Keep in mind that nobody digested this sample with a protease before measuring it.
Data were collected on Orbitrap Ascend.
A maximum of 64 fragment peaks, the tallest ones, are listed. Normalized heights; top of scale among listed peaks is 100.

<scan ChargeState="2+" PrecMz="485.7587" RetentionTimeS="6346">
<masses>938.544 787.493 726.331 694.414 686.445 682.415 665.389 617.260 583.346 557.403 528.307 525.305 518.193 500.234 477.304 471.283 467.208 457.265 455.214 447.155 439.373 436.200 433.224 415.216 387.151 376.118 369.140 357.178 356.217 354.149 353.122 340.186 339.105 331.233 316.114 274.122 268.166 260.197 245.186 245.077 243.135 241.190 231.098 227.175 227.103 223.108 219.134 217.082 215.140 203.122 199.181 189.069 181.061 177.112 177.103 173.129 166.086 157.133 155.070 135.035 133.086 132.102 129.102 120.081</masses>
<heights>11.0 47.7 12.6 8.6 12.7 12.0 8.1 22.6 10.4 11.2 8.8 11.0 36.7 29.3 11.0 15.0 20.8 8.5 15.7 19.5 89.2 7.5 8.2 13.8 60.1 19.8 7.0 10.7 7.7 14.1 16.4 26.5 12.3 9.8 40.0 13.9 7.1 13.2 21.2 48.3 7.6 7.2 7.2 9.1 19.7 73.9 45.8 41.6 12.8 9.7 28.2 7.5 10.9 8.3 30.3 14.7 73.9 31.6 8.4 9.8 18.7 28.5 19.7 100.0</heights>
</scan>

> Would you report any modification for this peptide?
The answer is no.

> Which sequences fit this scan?
DEAALPELL
Estimated confidence: 99%

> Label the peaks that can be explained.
{"132.102": "y1", "245.186": "y2", "471.283": "y4", "245.077": "b2", "316.114": "b3", "387.151": "b4", "500.234": "b5", "726.331": "b7", "227.175": "y2-H2O", "356.217": "y3-H2O", "369.140": "b4-H2O", "217.082": "a2", "340.186": "LPE internal"}
Probable second peptide in the scan: DEMAAVMGF (2+, m/z 485.71): y1 166.086, y2 223.108, y3 354.149, b3 376.118, b4 447.155, b5 518.193, b6 617.260